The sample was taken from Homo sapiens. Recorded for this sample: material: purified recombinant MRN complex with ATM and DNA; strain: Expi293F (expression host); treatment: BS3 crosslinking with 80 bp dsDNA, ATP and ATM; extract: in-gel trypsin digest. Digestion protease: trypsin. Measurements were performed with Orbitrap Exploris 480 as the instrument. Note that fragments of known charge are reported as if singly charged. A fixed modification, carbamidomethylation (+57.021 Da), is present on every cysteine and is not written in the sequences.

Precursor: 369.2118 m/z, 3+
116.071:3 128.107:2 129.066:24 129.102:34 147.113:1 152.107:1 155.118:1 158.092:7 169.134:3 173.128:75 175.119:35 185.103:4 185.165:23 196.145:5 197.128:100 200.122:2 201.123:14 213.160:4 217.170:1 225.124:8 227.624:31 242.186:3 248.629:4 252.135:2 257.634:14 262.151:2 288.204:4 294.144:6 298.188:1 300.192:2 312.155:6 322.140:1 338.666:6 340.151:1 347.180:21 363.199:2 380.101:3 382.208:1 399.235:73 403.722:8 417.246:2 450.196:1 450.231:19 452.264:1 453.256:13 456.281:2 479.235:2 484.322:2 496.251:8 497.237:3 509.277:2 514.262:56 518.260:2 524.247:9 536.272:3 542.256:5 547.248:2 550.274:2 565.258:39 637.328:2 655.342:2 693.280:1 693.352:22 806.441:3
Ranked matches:
1) SLVIKN(+0.98)STSR, 99%
PTMs: deamidation on N6
Molecular formula: C46H84N14O17
Matched intensity: 37%
Bonds covered: 8 of 9
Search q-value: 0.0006
Protein: Nibrin (NBN, O60934)
Protein positions: 661-670
Protein's organism: Homo sapiens
Precursor neutral mass: 1104.614 Da
Residues whose order the peaks leave open: S1-L2
Matched peaks: 158.092 -> y1-NH3; 173.128 -> a2; 175.119 -> y1; 201.123 -> b2; 262.151 -> y2; 300.192 -> b3; 338.666 -> y6-NH3++; 347.180 -> y6++; 363.199 -> y3; 403.722 -> y7++; 450.231 -> y4; 453.256 -> y8++; 456.281 -> int(VIKN(+0.98)); 547.248 -> y5-H2O; 565.258 -> y5; 693.352 -> y6; 806.441 -> y7